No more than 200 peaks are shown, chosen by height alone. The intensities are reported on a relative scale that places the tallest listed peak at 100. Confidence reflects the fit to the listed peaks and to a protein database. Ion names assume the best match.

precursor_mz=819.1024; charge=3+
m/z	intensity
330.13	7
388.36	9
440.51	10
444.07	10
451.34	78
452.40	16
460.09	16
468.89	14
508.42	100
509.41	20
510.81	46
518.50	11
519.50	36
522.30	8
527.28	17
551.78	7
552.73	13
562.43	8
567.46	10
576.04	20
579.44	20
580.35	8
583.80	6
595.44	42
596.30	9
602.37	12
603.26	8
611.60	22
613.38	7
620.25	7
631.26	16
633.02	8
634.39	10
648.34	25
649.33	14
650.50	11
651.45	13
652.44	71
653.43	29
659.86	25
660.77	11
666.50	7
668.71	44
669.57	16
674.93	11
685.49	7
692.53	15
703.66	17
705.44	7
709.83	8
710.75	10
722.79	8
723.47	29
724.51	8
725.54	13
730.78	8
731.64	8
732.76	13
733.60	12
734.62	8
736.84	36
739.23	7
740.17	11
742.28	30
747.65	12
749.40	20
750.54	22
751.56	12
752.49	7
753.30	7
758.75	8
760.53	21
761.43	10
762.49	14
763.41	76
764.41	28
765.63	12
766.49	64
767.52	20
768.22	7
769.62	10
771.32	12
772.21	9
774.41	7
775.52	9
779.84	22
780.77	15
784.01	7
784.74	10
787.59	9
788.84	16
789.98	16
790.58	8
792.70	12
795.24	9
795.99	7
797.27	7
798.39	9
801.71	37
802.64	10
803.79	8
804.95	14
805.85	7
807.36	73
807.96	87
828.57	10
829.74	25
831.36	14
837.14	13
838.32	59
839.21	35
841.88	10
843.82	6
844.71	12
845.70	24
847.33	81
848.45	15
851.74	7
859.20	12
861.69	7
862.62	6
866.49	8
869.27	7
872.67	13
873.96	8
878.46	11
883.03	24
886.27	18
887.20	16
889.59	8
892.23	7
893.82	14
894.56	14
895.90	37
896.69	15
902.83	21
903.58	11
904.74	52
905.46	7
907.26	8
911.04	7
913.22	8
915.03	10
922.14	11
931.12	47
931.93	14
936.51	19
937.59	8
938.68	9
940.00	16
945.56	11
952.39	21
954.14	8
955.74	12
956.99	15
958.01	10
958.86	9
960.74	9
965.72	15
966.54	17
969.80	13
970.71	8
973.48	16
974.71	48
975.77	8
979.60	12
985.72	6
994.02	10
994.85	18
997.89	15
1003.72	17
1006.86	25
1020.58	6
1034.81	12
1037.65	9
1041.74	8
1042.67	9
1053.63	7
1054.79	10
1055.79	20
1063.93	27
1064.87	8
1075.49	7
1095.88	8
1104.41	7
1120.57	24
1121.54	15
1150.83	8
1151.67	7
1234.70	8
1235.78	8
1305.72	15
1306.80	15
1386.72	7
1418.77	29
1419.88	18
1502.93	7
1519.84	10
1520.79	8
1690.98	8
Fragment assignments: 451.34 y(1)+; 508.42 y(2)+; 595.44 y(3)+; 652.44 y(4)+; 766.49 y(5)+; 936.51 y(7)+; 1037.65 y(8)+; 519.50 y(8)++; 1150.83 y(9)+; 611.60 y(10)++; 668.71 y(11)++; 847.33 y(14)++; 904.74 y(15)++; 1006.86 y(17)++; 330.13 b(3)+; 648.34 b(6)+; 763.41 b(7)+; 973.48 b(9)+; 1120.57 b(10)+; 1234.70 b(11)+; 1305.72 b(12)+; 1418.77 b(13)+; 1519.84 b(14)+; 760.53 b(14)++; 845.70 b(16)++; 931.12 b(18)++; 974.71 b(19)++; 1020.58 y(8)-NH3+; 551.78 b(10)-H2O++; 452.40 y(1)+ M+1; 509.41 y(2)+ M+1; 596.30 y(3)+ M+1; 764.41 b(7)+ M+1; 767.52 y(5)+ M+1; 937.59 y(7)+ M+1; 1121.54 b(10)+ M+1; 1151.67 y(9)+ M+1; 1235.78 b(11)+ M+1; 1306.80 b(12)+ M+1; 1419.88 b(13)+ M+1; 1520.79 b(14)+ M+1
Peptide matches:
* TEVNGFDPLFNAITGLNGSGK(tmtpro), 0.99
Mods: a TMTpro tag on K21; Monoisotopic mass: 2454.2715 Da; Source protein: Structural maintenance of chromosomes protein 2 (SMC2, O95347); Location: 18-38; Protein's organism: Homo sapiens; Residues whose order the peaks leave open: T1-V3, G5-F6, P8-L9, G15-L16

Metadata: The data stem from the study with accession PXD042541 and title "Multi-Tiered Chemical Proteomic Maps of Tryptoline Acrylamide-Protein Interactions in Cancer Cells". Derived from Homo sapiens. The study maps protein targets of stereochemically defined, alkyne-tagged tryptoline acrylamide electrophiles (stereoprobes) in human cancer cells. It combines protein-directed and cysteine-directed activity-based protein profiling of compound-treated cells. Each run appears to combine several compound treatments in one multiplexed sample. Sample conditions: strain: Ramos; material: cells. For digestion, trypsin was used. Fragmentation method: CID. Fragment tolerance: 0.5 m/z.